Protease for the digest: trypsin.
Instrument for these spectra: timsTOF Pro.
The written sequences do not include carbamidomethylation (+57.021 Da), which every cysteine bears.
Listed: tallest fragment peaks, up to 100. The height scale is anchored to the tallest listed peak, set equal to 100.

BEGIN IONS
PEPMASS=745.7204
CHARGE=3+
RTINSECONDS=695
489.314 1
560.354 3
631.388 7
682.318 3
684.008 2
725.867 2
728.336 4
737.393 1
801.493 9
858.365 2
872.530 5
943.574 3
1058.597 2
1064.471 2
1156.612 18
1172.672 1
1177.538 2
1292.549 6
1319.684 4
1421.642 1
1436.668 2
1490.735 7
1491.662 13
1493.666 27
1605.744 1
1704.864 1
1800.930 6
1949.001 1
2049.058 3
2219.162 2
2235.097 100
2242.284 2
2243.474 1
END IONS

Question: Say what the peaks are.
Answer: 489.314 (y4), 560.354 (y5 +A), 631.388 (y6 +A), 801.493 (y8 +GI), 872.530 (y9 +A), 943.574 (y10 +A), 1058.597 (y11 +D), 1800.930 (y17), 2049.058 (y19 +TF), 1064.471 (b9), 1177.538 (b10 +L), 682.318 (b12(2+) +DA), 1491.662 (b14 +AG)

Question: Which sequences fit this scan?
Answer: SVTFPKCEDLDAAGIAASVKR - confident

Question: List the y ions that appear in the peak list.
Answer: y4, y5, y6, y8, y9, y10, y11, y17 and y19.

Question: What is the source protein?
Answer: Protein YebF (yebF, P33219), residues 29 to 49.

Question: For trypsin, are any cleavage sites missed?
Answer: The sequence shows 2: after K6 and K20.